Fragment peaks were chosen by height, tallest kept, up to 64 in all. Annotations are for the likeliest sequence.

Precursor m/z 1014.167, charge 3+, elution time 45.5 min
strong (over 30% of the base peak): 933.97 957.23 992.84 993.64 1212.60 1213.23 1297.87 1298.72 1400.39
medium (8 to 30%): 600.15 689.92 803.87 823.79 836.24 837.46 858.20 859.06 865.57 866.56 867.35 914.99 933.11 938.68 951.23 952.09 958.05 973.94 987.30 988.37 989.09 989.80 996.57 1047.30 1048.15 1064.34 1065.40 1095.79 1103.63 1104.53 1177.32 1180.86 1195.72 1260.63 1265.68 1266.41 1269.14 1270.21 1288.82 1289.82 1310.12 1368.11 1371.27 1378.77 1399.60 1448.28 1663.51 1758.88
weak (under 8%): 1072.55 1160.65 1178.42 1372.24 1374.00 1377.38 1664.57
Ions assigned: y7 = 836.24 | y8 +D = 951.23 | y9 +L = 1064.34 | y10 +I = 1177.32 | y12 +SL = 1377.38 | y14(2+) +EV = 803.87 | y21(2+) = 1212.60 | y22(2+) +L = 1269.14 | y23(2+) +G = 1297.87 | y23(3+) = 865.57 | y24(2+) +F = 1371.27 | y25(2+) +G = 1399.60 | y26(3+) +A = 957.23 | b16 = 1663.51 | b19(2+) +SLI = 989.09 | b24(2+) = 1260.63 | b25(2+) +V = 1310.12 | b26(2+) +K = 1374.00 | b7-NH3 = 600.15 | y9-NH3 or y18(2+) = 1047.30 | y8 isotope = 952.09 | y9 isotope = 1065.40 | b16 isotope = 1664.57
Proposed peptide: GNAGFGLSEDETEKEVSLILDGEEVKM[Oxidation]K (prob. 99%)
Mods: oxidation on M27 | Formula: C129H210N32O50S | Theoretical neutral mass: 3039.4594 Da | Explained intensity: 39% | Cleavages seen: 15 of 27 | From protein: Aconitate hydratase (C8U37_101223, A0A2T5IRD3) | Residues: 404-431

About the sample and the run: This sample is of Trichococcus patagoniensis origin. Sample conditions: strain: DSM 18806T; material: cells; treatment: growth at 30 °C; extract: French press lysate, in-gel tryptic digest; fraction: gel slice b. Protease used: trypsin. Fragment spectra were generated by CID and measured on LTQ Orbitrap. Fragment masses are of low resolution, good to about 0.5 m/z.